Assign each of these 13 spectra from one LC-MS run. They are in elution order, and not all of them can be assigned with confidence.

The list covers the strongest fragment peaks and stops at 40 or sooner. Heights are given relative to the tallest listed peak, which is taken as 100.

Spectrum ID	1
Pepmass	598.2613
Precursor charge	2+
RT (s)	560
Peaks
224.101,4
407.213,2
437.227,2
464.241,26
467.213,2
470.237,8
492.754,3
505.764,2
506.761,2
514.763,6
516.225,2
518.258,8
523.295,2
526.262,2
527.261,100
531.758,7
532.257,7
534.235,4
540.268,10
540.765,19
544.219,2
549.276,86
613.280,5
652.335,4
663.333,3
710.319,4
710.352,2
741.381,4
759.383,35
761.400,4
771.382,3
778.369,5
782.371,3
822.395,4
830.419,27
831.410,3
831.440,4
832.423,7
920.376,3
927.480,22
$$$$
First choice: S[Phospho]TPAPKEEEK
Chance of being right: 0.85
Other possibilities: ST[Phospho]PAPKEEEK, 0.10
The fragments leave the site open.
Mods: phosphorylation on S1
Molecular formula: C47H79N12O22P
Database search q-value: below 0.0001
Source protein: E3 ubiquitin-protein ligase UBR5 (UBR5, O95071)
Residues whose order the peaks leave open: P5-K6, E9-K10
Peaks accounted for for the leading candidate: 464.241 is y8^2; 505.764 is y9-H2O^2; 514.763 is y9^2; 516.225 is y4-H2O; 534.235 is y4; 549.276 is precursor-H3PO4^2; 613.280 is int. PKEEE; 741.381 is y6-H2O; 759.383 is y6; 822.395 is b8-H3PO4; 830.419 is y7; 920.376 is b8; 927.480 is y8

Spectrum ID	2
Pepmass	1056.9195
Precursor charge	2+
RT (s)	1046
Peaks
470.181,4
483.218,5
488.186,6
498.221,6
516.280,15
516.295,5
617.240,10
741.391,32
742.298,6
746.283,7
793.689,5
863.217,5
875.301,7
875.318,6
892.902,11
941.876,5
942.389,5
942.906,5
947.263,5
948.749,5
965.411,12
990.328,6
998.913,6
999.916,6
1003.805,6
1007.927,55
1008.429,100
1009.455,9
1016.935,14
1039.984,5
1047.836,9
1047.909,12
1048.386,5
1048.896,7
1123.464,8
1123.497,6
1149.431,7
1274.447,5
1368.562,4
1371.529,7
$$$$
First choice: DDKEEEEDGTGS[Phospho]PQLNNR
Chance of being right: 0.98
Mods: phosphorylation on S12
Molecular formula: C79H126N25O41P
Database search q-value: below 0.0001
Source protein: Beta-arrestin-1 (ARRB1, P49407)
Residues whose order the peaks leave open: K3-E4, G9-T10, G11-S12, P13-Q14, L15-R18
Peaks accounted for: 470.181 is b4-H2O; 488.186 is b4; 516.295 is y4; 617.240 is b5; 741.391 is y6; 746.283 is b6; 875.318 is b7; 892.902 is y16-H3PO4^2; 941.876 is y16^2; 965.411 is y8; 990.328 is b8; 1007.927 is precursor-H3PO4^2; 1008.429 is precursor-H3PO4^2 M+1; 1047.909 is precursor-H2O^2; 1048.386 is precursor-NH3^2; 1048.896 is precursor-NH3^2 M+1; 1123.497 is y10; 1274.447 is b12-H3PO4; 1371.529 is b13-H3PO4

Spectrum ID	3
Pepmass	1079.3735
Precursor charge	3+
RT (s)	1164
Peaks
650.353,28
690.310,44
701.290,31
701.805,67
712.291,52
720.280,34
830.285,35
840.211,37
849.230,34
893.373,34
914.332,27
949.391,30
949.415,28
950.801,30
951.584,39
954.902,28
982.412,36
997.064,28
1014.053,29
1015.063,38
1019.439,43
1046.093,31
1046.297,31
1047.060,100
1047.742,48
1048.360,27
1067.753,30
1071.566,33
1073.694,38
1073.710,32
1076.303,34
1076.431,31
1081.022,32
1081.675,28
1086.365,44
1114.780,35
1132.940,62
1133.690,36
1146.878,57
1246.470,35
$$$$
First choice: HNQGDS[Phospho]DDDVEETHPM[Oxidation]DGNDS[Phospho]DYDPKK
Chance of being right: 0.50
Peaks accounted for: 650.353 is y5; 830.285 is b14^2; 949.415 is y8-H3PO4; 1046.297 is b9-H2O; 1073.710 is precursor-NH3^3; 1086.365 is b19-H2O^2

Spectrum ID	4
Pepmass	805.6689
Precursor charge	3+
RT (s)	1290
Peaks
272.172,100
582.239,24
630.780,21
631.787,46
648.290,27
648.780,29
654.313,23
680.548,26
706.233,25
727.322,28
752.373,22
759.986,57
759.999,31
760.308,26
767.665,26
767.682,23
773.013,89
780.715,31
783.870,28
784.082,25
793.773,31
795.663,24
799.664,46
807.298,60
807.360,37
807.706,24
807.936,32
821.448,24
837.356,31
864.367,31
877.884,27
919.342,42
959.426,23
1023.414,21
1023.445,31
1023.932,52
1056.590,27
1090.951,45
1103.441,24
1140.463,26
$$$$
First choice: HPPDDDLSQDSPEQEASKS[Phospho]PR
Chance of being right: 0.50
Other possibilities: HPPDDDLSQDSPEQEAS[Phospho]KSPR, 0.05
The fragments leave the site open.
Peaks accounted for for the leading candidate: 272.172 is y2; 648.290 is y11^2; 759.986 is y20^3; 773.013 is precursor-H3PO4^3; 799.664 is precursor-H2O^3; 837.356 is y7-NH3; 1023.445 is b19-H3PO4^2; 1090.951 is y19^2; 1103.441 is b10-NH3

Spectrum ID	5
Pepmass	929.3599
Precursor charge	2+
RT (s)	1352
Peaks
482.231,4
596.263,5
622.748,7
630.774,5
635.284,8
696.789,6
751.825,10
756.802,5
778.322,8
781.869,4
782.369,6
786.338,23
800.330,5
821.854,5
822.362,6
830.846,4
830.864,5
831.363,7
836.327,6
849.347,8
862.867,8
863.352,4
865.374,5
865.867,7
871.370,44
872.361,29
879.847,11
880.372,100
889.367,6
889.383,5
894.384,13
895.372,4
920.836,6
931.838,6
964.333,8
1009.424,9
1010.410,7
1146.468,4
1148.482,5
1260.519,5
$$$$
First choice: TSS[Phospho]LENHDQMSVNC[Carbamidomethyl]R
Chance of being right: 0.90
Mods: phosphorylation on S3 and carbamidomethylation on C14
Molecular formula: C68H113N24O31PS2
Source protein: Endoribonuclease Dicer (DICER1, Q9UPY3)
Residues whose order the peaks leave open: T1-S3, L4-E5, Q9-M10, S11-R15
Peaks accounted for: 630.774 is y10^2; 635.284 is y5; 751.825 is y12^2; 786.338 is y13-H3PO4^2; 880.372 is precursor-H3PO4^2; 894.384 is y7; 920.836 is precursor-NH3^2; 964.333 is b8; 1009.424 is y8; 1146.468 is y9; 1260.519 is y10

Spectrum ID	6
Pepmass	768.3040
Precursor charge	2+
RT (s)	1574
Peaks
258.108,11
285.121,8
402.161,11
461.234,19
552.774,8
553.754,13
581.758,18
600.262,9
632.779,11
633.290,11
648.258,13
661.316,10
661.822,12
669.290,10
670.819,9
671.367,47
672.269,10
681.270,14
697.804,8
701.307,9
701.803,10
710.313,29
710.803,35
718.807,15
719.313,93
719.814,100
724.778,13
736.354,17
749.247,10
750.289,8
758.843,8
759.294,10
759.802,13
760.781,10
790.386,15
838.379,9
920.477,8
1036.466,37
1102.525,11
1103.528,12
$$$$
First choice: SSTGS[Phospho]PTS[Phospho]PLNAEK
Chance of being right: 0.95
Mods: phosphorylation on S5 and phosphorylation on S8
Molecular formula: C56H96N16O30P2
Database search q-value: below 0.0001
Source protein: Myosin light chain kinase, smooth muscle (MYLK, Q15746)
Residues whose order the peaks leave open: T3-S5, P6-T7, P9-L10, N11-K14
Peaks accounted for: 258.108 is b3-H2O; 402.161 is b5-H3PO4; 461.234 is y4; 581.758 is y11-H3PO4^2; 600.262 is b7-H3PO4; 671.367 is y6; 672.269 is y12-H2O^2; 681.270 is y12^2; 719.313 is precursor-H3PO4^2; 719.814 is precursor-H3PO4^2 M+1; 724.778 is y13^2; 759.294 is precursor-H2O^2; 759.802 is precursor-NH3^2; 838.379 is y7; 1036.466 is y9

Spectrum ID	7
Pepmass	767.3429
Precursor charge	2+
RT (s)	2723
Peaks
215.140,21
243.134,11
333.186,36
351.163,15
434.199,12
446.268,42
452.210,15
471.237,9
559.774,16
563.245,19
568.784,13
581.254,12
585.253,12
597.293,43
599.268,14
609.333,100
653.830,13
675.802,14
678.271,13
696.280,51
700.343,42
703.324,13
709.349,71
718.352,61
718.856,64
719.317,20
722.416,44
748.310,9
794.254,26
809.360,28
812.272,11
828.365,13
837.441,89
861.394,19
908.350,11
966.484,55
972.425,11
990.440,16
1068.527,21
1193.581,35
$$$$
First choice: ELGS[Phospho]TEDIYLASR
Chance of being right: 0.55
Other possibilities: ELGST[Phospho]EDIYLASR, 0.40
The fragments leave the site open.
Source protein: Disheveled-associated activator of morphogenesis 2 (DAAM2, Q86T65)
Peaks accounted for for the leading candidate: 215.140 is a2; 243.134 is b2; 333.186 is y3; 446.268 is y4; 568.784 is y10-H3PO4^2; 597.293 is y11-H3PO4^2; 599.268 is b6-H3PO4; 609.333 is y5; 653.830 is y12-H3PO4^2; 718.352 is precursor-H3PO4^2; 718.856 is precursor-H3PO4^2 M+1; 722.416 is y6; 794.254 is b7-H2O; 812.272 is b7; 837.441 is y7; 966.484 is y8; 990.440 is b9-H3PO4; 1193.581 is y11-H3PO4

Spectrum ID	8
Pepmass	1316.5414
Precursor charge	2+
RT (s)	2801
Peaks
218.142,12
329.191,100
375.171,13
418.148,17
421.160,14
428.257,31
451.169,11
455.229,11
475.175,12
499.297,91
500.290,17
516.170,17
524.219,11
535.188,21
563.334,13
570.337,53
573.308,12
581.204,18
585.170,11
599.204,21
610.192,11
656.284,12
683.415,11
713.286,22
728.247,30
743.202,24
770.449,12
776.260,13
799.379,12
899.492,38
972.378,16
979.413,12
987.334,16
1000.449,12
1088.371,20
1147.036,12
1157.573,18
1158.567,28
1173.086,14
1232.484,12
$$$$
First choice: IMEETS[Phospho]GMEEEEEEESIAAVPGR
Chance of being right: 0.60
Other possibilities: IMEET[Phospho]SGMEEEEEEESIAAVPGR, 0.30
The fragments leave the site open.
Source protein: Bromodomain adjacent to zinc finger domain protein 2A (BAZ2A, Q9UIF9)
Peaks accounted for for the leading candidate: 329.191 is y3; 428.257 is y4; 499.297 is y5; 570.337 is y6; 683.415 is y7; 770.449 is y8; 899.492 is y9; 1088.371 is b9; 1157.573 is y11

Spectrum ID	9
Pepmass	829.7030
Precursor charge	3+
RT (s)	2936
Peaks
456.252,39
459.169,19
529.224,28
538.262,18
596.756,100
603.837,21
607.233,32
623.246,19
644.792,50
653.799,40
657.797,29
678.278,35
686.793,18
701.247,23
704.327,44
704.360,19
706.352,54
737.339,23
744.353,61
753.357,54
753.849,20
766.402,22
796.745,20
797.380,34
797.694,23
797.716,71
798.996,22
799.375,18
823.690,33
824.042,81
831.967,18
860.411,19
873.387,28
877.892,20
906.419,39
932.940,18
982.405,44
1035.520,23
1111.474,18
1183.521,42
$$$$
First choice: RRGS[Phospho]DIDNPTLTVMDIS[Phospho]PPSR
Chance of being right: 0.30
Other possibilities: RRGSDIDNPT[Phospho]LTVMDIS[Phospho]PPSR, 0.25
The fragments leave the site open.
Peaks accounted for for the leading candidate: 456.252 is y4; 596.756 is b10^2; 623.246 is y5; 644.792 is b11-NH3^2; 704.360 is b13-H3PO4^2; 744.353 is b13-H2O^2; 753.357 is b13^2; 823.690 is precursor-H2O^3; 824.042 is precursor-NH3^3; 932.940 is b16^2; 982.405 is y8

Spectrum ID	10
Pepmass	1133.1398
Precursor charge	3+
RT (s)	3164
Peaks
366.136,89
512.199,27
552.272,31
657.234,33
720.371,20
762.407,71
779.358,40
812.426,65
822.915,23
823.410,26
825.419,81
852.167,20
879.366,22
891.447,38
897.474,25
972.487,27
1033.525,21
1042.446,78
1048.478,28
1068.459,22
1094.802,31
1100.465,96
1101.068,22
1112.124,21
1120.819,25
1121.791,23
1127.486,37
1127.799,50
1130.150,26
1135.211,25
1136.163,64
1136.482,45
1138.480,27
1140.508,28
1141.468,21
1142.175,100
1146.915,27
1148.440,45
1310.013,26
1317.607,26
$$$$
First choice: ASDPHLGTPS[Phospho]PEDC[Carbamidomethyl]ELETYDMFPDTIHSR
Chance of being right: 0.25
Other possibilities: ASDPHLGTPSPEDC[Carbamidomethyl]ELETY[Phospho]DMFPDTIHSR, 0.25; ASDPHLGTPSPEDC[Carbamidomethyl]ELET[Phospho]YDMFPDTIHSR, 0.10
The fragments leave the site open.
Peaks accounted for for the leading candidate: 552.272 is y9^2; 779.358 is b8; 825.419 is y7; 972.487 is y8; 1100.465 is precursor-H3PO4^3; 1127.486 is precursor-NH3^3; 1310.013 is y21^2

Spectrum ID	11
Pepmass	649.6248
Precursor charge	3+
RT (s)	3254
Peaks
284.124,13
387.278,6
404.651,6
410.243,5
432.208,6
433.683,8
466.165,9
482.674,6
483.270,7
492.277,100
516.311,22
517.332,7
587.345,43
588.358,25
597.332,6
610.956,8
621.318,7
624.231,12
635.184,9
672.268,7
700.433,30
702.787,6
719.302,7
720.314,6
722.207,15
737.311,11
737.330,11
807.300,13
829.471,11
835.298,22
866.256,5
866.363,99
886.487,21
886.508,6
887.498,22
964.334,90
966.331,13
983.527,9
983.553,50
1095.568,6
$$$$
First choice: GS[Phospho]DHSASLEPGELAELVR
Chance of being right: 0.55
Other possibilities: GSDHS[Phospho]ASLEPGELAELVR, 0.40
The fragments leave the site open.
Source protein: N-acetylneuraminate-9-phosphate synthase (NANS, Q9NR45)
Peaks accounted for for the leading candidate: 284.124 is int. EPG; 387.278 is y3; 433.683 is b9-H3PO4^2; 466.165 is b5-H3PO4; 482.674 is b9^2; 483.270 is y9-H2O^2; 492.277 is y9^2; 516.311 is y4; 587.345 is y5; 624.231 is b12^2; 635.184 is b6; 700.433 is y6; 722.207 is b7; 737.330 is b8-H3PO4; 807.300 is a8; 829.471 is y7; 835.298 is b8; 866.363 is b9-H3PO4; 886.508 is y8; 964.334 is b9; 983.553 is y9; 1095.568 is y10-NH3

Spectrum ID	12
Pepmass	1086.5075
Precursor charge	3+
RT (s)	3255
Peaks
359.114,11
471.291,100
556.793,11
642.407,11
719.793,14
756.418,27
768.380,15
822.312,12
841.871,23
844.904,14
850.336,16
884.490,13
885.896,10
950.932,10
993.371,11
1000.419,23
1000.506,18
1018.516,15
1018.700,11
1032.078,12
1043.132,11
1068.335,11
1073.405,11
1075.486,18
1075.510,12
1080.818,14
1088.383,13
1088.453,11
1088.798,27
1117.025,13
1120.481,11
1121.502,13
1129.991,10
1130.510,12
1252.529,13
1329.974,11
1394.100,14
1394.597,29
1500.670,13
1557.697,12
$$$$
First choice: KVTSS[Phospho]PITSEEESNLSNDFIDENGLPINK
Chance of being right: 0.30
Other possibilities: KVTS[Phospho]SPITSEEESNLSNDFIDENGLPINK, 0.10; KVTSSPITSEEES[Phospho]NLSNDFIDENGLPINK, 0.05; KVTSSPITS[Phospho]EEESNLSNDFIDENGLPINK, 0.05
The fragments leave the site open.
Peaks accounted for for the leading candidate: 359.114 is int. DEN; 471.291 is y4; 556.793 is y10^2; 719.793 is b13-NH3^2; 841.871 is b15^2; 844.904 is y15^2; 884.490 is y8; 950.932 is b18-H3PO4^2; 1080.818 is precursor-NH3^3; 1121.502 is b20-NH3^2; 1129.991 is b20^2; 1130.510 is y20-NH3^2; 1394.100 is b25^2; 1394.597 is b25^2 M+1

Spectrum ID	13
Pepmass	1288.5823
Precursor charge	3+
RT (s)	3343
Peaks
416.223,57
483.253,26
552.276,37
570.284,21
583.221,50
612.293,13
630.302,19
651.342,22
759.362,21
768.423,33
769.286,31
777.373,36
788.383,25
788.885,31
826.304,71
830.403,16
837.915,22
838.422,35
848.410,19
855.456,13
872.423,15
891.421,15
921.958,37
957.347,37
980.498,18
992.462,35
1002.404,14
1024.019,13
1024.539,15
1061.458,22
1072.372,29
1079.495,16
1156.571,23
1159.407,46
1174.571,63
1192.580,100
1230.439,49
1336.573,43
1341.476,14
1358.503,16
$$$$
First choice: SAVSPSTFNTSIPTNAVSVVSSVDSAQASDMGGES[Phospho]PGSR
Chance of being right: 0.90
Mods: phosphorylation on S35
Molecular formula: C155H252N45O66PS
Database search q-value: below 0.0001
Source protein: Lipopolysaccharide-responsive and beige-like anchor protein (LRBA, P50851)
Residues whose order the peaks leave open: S1-T7, P13-V19, V20-A26, G33-E34, P36-R39
Peaks accounted for: 416.223 is y4; 483.253 is int. PTNAV; 570.284 is int. PTNAVS; 583.221 is y5; 612.293 is b7-H2O; 630.302 is b7; 759.362 is b8-H2O; 769.286 is y7; 777.373 is b8; 826.304 is y8; 891.421 is b9; 957.347 is y9; 992.462 is b10; 1002.404 is y20^2; 1072.372 is y10; 1079.495 is b11; 1159.407 is y11; 1174.571 is b12-H2O; 1192.580 is b12; 1230.439 is y12; 1336.573 is y27^2; 1341.476 is y13-NH3; 1358.503 is y13

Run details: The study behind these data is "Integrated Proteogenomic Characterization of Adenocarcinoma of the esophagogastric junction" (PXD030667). Organism(s): Homo sapiens. Peptides were produced with trypsin as the protease. Measured on autoflex.